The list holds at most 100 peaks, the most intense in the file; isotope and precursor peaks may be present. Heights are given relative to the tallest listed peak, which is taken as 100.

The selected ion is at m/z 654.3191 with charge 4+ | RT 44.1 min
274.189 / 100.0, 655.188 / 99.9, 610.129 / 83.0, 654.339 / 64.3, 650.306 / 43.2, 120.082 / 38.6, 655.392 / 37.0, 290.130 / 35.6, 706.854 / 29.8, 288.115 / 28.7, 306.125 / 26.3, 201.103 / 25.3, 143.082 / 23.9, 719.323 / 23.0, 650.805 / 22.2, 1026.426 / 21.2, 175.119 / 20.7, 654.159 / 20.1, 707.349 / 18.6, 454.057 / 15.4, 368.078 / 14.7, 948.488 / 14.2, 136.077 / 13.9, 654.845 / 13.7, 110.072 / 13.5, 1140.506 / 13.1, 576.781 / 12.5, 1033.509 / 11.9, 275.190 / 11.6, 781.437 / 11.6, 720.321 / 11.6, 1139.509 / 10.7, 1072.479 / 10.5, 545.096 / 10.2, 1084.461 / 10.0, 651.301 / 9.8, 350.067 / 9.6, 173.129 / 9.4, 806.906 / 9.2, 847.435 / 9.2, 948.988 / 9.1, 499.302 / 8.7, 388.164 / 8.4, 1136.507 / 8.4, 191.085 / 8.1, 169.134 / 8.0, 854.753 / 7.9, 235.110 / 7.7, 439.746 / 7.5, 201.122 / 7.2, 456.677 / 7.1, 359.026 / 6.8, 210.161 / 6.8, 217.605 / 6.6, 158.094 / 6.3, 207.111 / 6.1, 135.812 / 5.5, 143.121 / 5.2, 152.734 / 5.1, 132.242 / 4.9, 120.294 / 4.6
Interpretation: SMYSHLPVSSLLFSDEEFRDVR 90%
Modified residues: none; Monoisotopic mass: 2613.2533 Da; Mass error: -2.3 ppm; From protein: B-cell lymphoma 6 protein (BCL6, P41182); Residues: 196-217
Labelled peaks:
- imm. H, 110.072
- imm. F, 120.082
- imm. Y, 136.077
- y1-NH3, 158.094
- y1, 175.119
- a2, 191.085
- y2, 274.189
- y2 iso1, 275.190
- int. YSH, 388.164
- y10 2+, 650.306
- y10 2+ iso1, 650.805
- y10 2+ iso2, 651.301
- y11 2+, 706.854
- y11 2+ iso1, 707.349
- b6, 719.323
- b6 iso1, 720.321
- y13 2+, 806.906
- y16 2+, 948.488
- y16 2+ iso1, 948.988

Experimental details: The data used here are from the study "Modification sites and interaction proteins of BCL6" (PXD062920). Origin (species): Homo sapiens. Experimental condition: material: BCL6 immunocomplex gel band; extract: BCL6 immunoprecipitation, in-gel trypsin digest; treatment: bait: BCL6. Digestion was done with trypsin. Setup: Orbitrap Fusion Lumos, HCD.